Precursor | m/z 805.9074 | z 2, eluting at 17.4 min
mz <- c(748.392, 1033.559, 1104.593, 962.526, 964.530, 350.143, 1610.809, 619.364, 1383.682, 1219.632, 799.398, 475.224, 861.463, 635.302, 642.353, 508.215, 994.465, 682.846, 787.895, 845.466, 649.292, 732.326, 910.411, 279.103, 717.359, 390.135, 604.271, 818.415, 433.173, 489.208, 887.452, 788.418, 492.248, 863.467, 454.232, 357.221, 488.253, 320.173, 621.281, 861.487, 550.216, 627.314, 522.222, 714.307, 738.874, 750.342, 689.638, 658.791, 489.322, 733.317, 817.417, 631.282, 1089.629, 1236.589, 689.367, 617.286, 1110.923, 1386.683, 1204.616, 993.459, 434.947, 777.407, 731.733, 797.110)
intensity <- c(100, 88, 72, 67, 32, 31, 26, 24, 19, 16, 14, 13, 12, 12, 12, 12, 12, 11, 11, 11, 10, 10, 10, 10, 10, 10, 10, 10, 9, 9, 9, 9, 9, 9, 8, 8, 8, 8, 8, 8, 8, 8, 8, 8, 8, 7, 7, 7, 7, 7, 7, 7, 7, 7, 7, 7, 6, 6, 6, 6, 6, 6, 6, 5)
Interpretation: VEYDAATLEMLEVK - 99%
Molecular formula: C71H115N15O25S | Theoretical neutral mass: 1609.7909 Da | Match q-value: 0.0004 | Observed mass: 1609.800 Da | Stretches of unproven order: V1-Y3, M10-L11, E12-K14
What each peak is: y5 619.36, y6 748.39, y7 861.49, y8 962.53, y9 1033.56, y10 1104.59, y11 1219.63, b6 649.29, b7 750.34, b11 1236.59, y3-H2O 357.22, y12-H2O^2 682.85, b4-H2O 489.21, b6-H2O 631.28, b7-H2O 732.33, p 1610.81, int. TLEM 475.22

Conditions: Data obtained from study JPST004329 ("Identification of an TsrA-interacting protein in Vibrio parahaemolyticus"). Conditions of this sample: organism: Vibrio parahaemolyticus; strain: RIMD2210633. The protease here was trypsin.